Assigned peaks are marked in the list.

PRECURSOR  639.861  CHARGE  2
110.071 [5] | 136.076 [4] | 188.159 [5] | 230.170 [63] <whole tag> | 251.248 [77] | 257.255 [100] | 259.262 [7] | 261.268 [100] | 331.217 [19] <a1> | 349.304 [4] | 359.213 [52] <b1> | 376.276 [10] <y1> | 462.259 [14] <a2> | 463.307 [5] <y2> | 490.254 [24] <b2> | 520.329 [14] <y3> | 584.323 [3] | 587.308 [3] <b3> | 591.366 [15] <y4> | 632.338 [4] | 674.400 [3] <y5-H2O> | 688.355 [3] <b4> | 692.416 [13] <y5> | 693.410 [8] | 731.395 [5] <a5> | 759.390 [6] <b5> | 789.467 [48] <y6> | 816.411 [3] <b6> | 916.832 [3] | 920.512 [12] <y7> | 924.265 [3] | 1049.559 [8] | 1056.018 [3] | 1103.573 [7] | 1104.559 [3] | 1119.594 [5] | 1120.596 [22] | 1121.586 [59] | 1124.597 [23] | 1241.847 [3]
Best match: (tmt)-EMPTAGSK(tmt) [99%]
Modified residues: a TMT 6/10/11-plex tag on the N-terminus and a TMT 6/10/11-plex tag on K8 | Chemical formula: C49[13C]8H97N11[15N]2O17S | Theoretical neutral mass: 1277.7055 Da | Intensity explained: 41% | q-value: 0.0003

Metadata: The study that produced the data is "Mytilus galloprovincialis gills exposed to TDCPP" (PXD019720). Sample species: Mytilus galloprovincialis. Experimental condition: run type: fraction series; material: gills; mixed conditions: control, solvent control (acetone) and TDCPP 10 µg/L at 7 and 28 days; extract: high pH reversed-phase peptide fraction; fraction: fraction 4. Protease for the digest: trypsin. The measurements were made on LTQ Orbitrap Elite.